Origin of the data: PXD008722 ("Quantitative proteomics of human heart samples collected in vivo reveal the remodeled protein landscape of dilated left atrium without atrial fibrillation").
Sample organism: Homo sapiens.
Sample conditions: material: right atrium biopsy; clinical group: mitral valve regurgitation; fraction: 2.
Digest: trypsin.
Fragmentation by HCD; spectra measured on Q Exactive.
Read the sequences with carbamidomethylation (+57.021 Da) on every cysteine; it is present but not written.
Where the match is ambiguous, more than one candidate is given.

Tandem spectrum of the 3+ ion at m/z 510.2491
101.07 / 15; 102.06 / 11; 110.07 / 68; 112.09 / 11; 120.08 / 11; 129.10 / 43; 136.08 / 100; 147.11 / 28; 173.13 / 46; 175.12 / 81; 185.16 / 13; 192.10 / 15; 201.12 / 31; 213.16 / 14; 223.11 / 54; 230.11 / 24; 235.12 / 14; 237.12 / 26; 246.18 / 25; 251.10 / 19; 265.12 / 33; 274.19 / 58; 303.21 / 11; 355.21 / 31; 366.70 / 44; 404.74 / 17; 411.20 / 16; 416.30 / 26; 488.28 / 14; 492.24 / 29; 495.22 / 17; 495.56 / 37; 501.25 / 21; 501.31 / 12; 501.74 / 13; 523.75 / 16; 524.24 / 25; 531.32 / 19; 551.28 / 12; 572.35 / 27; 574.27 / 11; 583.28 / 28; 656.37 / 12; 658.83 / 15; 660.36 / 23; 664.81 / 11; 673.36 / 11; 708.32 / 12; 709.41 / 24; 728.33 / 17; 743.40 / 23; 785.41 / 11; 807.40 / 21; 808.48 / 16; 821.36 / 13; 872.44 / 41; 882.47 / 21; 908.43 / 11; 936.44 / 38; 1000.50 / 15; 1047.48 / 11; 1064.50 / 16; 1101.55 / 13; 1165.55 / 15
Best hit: LSYTQQ(+0.98)M(+15.99)EDLKR (high, 98%)
PTMs: deamidation on Q6 and oxidation on M7
Formula: C64H105N17O24S
Mass error: +1.0 ppm
Matched intensity: 44%
Backbone bonds with an ion: 11 of 11
Protein match: Myosin-6 (MYH6, P13533)
Protein positions: 1308-1319
Taxon: Homo sapiens
Observed mass: 1527.725 Da
Stretches of unproven order: none
Labelled peaks:
175.12,y1
303.21,y2
416.30,y3
531.32,y4
660.36,y5
807.40,y6
936.44,y7
1064.50,y8
1165.55,y9
583.28,y9^2
664.81,y10^2
708.32,y11^2
201.12,b2
743.40,y6-CH4SO
872.44,y7-CH4SO
1000.50,y8-CH4SO
1047.48,y8-NH3
523.75,y8-H2O^2
524.24,y8-NH3^2
1101.55,y9-CH4SO
551.28,y9-CH4SO^2
574.27,y9-H2O^2
173.13,a2
101.07,Q immonium
102.06,E immonium
112.09,R-NH3 immonium
136.08,Y immonium